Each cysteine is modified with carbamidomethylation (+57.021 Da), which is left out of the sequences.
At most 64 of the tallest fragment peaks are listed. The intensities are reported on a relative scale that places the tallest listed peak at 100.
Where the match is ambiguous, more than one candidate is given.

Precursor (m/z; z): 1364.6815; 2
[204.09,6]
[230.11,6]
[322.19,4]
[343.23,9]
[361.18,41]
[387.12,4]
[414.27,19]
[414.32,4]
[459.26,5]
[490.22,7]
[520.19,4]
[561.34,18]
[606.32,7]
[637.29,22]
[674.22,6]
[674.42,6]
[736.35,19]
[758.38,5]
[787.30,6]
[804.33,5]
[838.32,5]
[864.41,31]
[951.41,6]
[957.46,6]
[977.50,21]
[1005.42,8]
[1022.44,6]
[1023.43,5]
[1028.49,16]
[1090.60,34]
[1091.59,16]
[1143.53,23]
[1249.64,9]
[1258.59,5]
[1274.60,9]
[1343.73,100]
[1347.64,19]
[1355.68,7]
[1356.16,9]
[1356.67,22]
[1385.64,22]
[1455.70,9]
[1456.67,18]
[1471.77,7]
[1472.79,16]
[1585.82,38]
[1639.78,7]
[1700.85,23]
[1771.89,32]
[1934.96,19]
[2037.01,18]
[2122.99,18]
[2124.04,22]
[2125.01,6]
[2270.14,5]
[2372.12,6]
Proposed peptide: KTQTFSTYADNQPGVLIQVFEGER, 0.99
Theoretical neutral mass: 2727.3504 Da
Precursor mass error: -0.7 ppm
Share of listed intensity explained: 61%
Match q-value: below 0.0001
Source protein: Protein heat shock protein Hsp70 (HSP70A, B7FQ84)
Measured neutral mass: 2727.348 Da
Residues whose order the peaks leave open: K1-T4, S6-T7, P13-V15, G22-R24
Explained peaks:
[204.09,6] = unknown
[230.11,6] = internal TQ
[322.19,4] = unknown
[343.23,9] = unknown
[361.18,41] = y3
[387.12,4] = unknown
[414.27,19] = unknown
[414.32,4] = unknown
[459.26,5] = b4
[490.22,7] = y4
[520.19,4] = unknown
[561.34,18] = unknown
[606.32,7] = b5
[637.29,22] = y5
[674.22,6] = unknown
[674.42,6] = unknown
[736.35,19] = y6
[758.38,5] = unknown
[787.30,6] = unknown
[804.33,5] = unknown
[838.32,5] = unknown
[864.41,31] = y7
[951.41,6] = unknown
[957.46,6] = b8
[977.50,21] = y8
[1005.42,8] = unknown
[1022.44,6] = unknown
[1023.43,5] = unknown
[1028.49,16] = b9
[1090.60,34] = y9
[1091.59,16] = unknown
[1143.53,23] = b10
[1249.64,9] = unknown
[1258.59,5] = unknown
[1274.60,9] = unknown
[1343.73,100] = y12
[1347.64,19] = unknown
[1355.68,7] = precursor-H2O++
[1356.16,9] = precursor-NH3++
[1356.67,22] = unknown
[1385.64,22] = b12
[1455.70,9] = unknown
[1456.67,18] = unknown
[1471.77,7] = y13
[1472.79,16] = unknown
[1585.82,38] = y14
[1639.78,7] = unknown
[1700.85,23] = y15
[1771.89,32] = y16
[1934.96,19] = y17
[2037.01,18] = unknown
[2122.99,18] = unknown
[2124.04,22] = unknown
[2125.01,6] = unknown
[2270.14,5] = y20
[2372.12,6] = unknown

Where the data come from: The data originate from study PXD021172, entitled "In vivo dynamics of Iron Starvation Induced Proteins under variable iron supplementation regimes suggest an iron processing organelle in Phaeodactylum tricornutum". Species sampled: Phaeodactylum tricornutum. The sample: material: cells. The digestion used trypsin. The instrument in this experiment was Q Exactive Plus.